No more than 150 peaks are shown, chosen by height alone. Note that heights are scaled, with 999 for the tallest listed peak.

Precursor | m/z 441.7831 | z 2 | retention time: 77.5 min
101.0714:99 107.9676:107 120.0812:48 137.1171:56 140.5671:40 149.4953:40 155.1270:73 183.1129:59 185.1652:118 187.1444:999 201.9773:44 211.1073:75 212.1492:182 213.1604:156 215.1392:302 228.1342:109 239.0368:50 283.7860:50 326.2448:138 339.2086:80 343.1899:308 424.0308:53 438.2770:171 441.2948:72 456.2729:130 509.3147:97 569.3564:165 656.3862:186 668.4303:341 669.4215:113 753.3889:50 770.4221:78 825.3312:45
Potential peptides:
- TLVLLMGK[Label:13C(6)15N(2)]	99%
Mass error: +1.9 ppm; Intensity explained: 64%; Bonds covered: 6 of 7; Protein's organism: Homo sapiens; Precursor neutral mass: 881.552 Da; Order not fixed by the main ion series: T1-L2
Explained peaks: y1-H2O 137.1171 | y1 155.1270 | internal LV-CO 185.1652 | a2 187.1444 | y2 212.1492 | internal LV 213.1604 | b2 215.1392 | internal LVL 326.2448 | y3 343.1899 | y4 456.2729 | y5 569.3564 | y6 668.4303

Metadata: The sample derives from Homo sapiens. The sample: strain: MKN-45; material: cells; health: stomach cancer; fraction: fraction 7. Protease for the digest: trypsin. Acquired on Q Exactive with HCD.